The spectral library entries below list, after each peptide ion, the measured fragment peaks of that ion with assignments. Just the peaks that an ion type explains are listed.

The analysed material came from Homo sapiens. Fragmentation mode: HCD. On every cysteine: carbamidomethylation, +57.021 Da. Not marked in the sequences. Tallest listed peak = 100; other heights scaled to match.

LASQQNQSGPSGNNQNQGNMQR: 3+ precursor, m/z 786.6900
605.283 100% <y5+>;
847.383 86% <y7+>;
733.338 56% <y6+>;
303.177 37% <y2+>;
175.119 29% <y1+>;
434.217 28% <y3+>;
975.445 28% <y8+>;
722.821 24% <y13++>;
185.129 24% <b2+>;
714.306 21% <y13-NH3++>;
751.332 20% <y14++>;
243.109 19% <int. QN>;
716.312 19% <y6-NH3+>;
958.419 18% <y8-NH3+>;
1089.493 18% <y9+>;
548.262 18% <y4+>;
830.358 17% <y7-NH3+>;
528.284 15% <b5+>;
216.097 14% <int. SQ>;
642.318 13% <b6+>;
1260.538 12% <y11+>;
794.846 12% <y15++>;
770.376 12% <b7+>;
840.383 12% <b8-NH3+>;
753.349 11% <b7-NH3+>;
857.400 11% <b8+>;
897.392 11% <b9-NH3+>;
157.134 10% <a2+>;
1072.456 10% <y9-NH3+>;
625.298 9% <b6-NH3+>;
914.426 9% <b9+>;
344.155 8% <int. SQQ>;
742.316 8% <y14-H2O++>;
400.219 8% <b4+>;
371.166 7% <int. QQN>;
896.427 5% <b9-H2O+>;
588.253 5% <y5-NH3+>;
471.198 5% <int. NNQN>;
458.197 4% <int. SQQN>;
286.150 4% <y2-NH3+>;
272.162 4% <b3+>;
839.402 4% <b8-H2O+>;
1186.503 4% <y10-NH3+>;
624.311 4% <b6-H2O+>;
356.155 3% <int. PSGN>;
1330.553 3% <y12-NH3+>;
1098.517 3% <b11+>;
198.087 3% <int. SQ-H2O>;
257.123 3% <int. QQ>;
382.212 3% <b4-H2O+>
How sure: 99%

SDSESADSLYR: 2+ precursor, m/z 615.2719
811.397 100% <y7+>;
653.329 43% <y5+>;
538.301 42% <y4+>;
724.365 38% <y6+>;
203.067 35% <b2+>;
1027.470 34% <y9+>;
940.439 23% <y8+>;
272.089 20% <b3-H2O+>;
217.083 18% <int. SE>;
175.072 16% <a2+>;
290.100 15% <b3+>;
201.124 14% <int. SL>;
338.182 12% <y2+>;
175.120 11% <y1+>;
199.072 10% <int. SE-H2O>;
189.088 10% <int. SE-CO>;
505.234 9% <y9-H2O++>;
401.133 9% <b4-H2O+>;
451.268 6% <y3+>;
922.432 6% <y8-H2O+>;
286.104 4% <int. SES-H2O>;
321.156 3% <y2-NH3+>;
304.115 3% <int. SES>;
793.393 3% <y7-H2O+>;
488.164 2% <b5-H2O+>;
185.057 2% <b2-H2O+>;
136.077 1% <Imm-Y>
How sure: 99%

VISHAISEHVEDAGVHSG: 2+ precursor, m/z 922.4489
110.071 100% <Imm-H>;
300.130 73% <y3+>;
508.288 44% <b5+>;
225.098 28% <int. SH>;
1223.528 25% <y12+>;
723.354 24% <b14++>;
437.250 19% <b4+>;
527.257 19% <y6+>;
296.135 18% <int. SHA>;
282.120 18% <y3-H2O+>;
1445.701 17% <b14+>;
1544.772 17% <b15+>;
621.372 17% <b6+>;
1407.649 17% <y14+>;
1336.612 16% <y13+>;
1007.454 15% <y10+>;
480.292 15% <a5+>;
1317.644 15% <b12+>;
185.165 15% <a2+>;
409.256 14% <a4+>;
197.103 13% <int. SH-CO>;
974.504 13% <b9+>;
409.219 13% <int. ISHA>;
816.374 11% <y16++>;
771.326 10% <y8+>;
870.396 10% <y9+>;
419.240 9% <b4-H2O+>;
837.447 9% <b8+>;
1073.575 8% <b10+>;
1516.774 8% <a15+>;
213.160 8% <b2+>;
913.447 7% <precursor-H2O++>;
659.325 7% <b12++>;
209.103 7% <int. HA>;
1136.495 7% <y11+>;
642.284 7% <y7+>;
456.221 7% <y5+>;
772.853 6% <y15++>;
807.370 6% <y16-H2O++>;
819.437 6% <b8-H2O+>;
1388.681 6% <b13+>;
365.193 6% <int. AGVH>;
946.507 6% <a9+>;
694.843 5% <b13++>;
237.134 5% <int. HV>;
593.376 5% <a6+>;
1202.617 5% <b11+>;
1205.523 5% <y12-H2O+>;
841.420 5% <b16++>;
366.177 4% <int. EHV>;
753.318 4% <y8-H2O+>;
708.405 4% <b7+>;
1389.645 4% <y14-H2O+>;
1631.740 4% <y16+>;
348.167 4% <int. EHV-H2O>;
490.277 4% <b5-H2O+>;
354.141 4% <int. SEH>;
690.394 3% <b7-H2O+>;
704.327 3% <y14++>;
381.189 3% <y4-H2O+>;
487.757 3% <b9++>;
338.181 3% <int. ISH>;
884.936 3% <b17++>;
294.155 3% <int. GVH>;
207.087 3% <int. SH-H2O>;
763.849 3% <y15-H2O++>;
453.209 3% <int. SEHV>;
322.187 3% <int. HAI>;
509.247 3% <y6-H2O+>
How sure: 99%